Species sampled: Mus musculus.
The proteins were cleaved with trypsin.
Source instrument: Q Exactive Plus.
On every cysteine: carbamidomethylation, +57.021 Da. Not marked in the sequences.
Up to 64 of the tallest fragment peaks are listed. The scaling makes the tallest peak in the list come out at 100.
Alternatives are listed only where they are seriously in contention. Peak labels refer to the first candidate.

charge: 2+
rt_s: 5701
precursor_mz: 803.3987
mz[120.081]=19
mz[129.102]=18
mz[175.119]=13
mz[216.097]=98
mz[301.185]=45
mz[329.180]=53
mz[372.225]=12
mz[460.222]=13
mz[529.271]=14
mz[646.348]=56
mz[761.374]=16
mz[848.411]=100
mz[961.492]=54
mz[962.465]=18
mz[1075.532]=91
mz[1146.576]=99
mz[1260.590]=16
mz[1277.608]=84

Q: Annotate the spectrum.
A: y1 175.119, y5 646.348, y6 761.374, y7 848.411, y8 961.492, y9 1075.532, y10 1146.576, y11 1277.608, b3 216.097, b4 329.180, b5 460.222, y9-H2O^2+ 529.271, y11-NH3 1260.590, a4 301.185

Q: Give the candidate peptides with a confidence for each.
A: SGAIMANLSDTEIQR - 0.99